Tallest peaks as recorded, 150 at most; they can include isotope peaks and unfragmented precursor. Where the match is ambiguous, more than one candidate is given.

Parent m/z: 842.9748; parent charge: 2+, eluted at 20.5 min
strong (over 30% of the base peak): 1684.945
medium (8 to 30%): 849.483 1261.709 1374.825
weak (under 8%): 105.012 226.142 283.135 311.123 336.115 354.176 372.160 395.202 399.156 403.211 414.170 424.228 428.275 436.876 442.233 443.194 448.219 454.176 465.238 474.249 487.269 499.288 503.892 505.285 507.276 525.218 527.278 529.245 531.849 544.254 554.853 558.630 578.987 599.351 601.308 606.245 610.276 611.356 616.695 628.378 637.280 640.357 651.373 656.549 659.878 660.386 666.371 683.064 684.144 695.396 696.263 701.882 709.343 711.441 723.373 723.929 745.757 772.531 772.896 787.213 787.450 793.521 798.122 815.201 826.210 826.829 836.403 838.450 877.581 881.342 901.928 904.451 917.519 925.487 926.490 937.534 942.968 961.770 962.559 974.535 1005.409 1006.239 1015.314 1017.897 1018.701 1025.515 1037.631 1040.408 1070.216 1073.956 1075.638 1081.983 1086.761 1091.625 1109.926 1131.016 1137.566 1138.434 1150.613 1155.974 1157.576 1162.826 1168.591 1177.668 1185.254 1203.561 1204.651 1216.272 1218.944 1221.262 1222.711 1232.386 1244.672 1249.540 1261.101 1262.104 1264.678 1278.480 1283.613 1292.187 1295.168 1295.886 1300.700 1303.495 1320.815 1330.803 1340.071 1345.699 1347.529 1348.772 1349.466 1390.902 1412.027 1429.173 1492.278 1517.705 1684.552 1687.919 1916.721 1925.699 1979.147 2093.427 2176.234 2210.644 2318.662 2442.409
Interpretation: FYIGEIIGKRGIVGY
Chance of being right: 98%
Elemental formula: C81H125N19O20; Error: +0.1 ppm; Explained intensity: 38%; Bond coverage: 7 of 14; Protein: ATP synthase F(0) complex subunit g, mitochondrial (Atp5mg, Q9CPQ8); Protein's organism: Mus musculus; Measured neutral mass: 1683.935 Da; Residues the ladder does not order: F1-Y2, G4-E5, G8-R10, G11-V13, G14-Y15
Marked peaks: 1684.945: prec, 1261.709: y12, 1374.825: y13, 849.483: y8, 962.559: y9, 1075.638: y10, 723.373: b6, 610.276: b5, 1177.668: b10, 723.929: b13(2+), 424.228: b3, 1244.672: y12-17

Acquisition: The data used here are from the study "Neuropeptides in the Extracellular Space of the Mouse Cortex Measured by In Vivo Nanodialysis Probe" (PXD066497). The sample under study is from Mus musculus. Data were acquired on peptides that had not been treated with a protease. Instrument used: timsTOF Pro.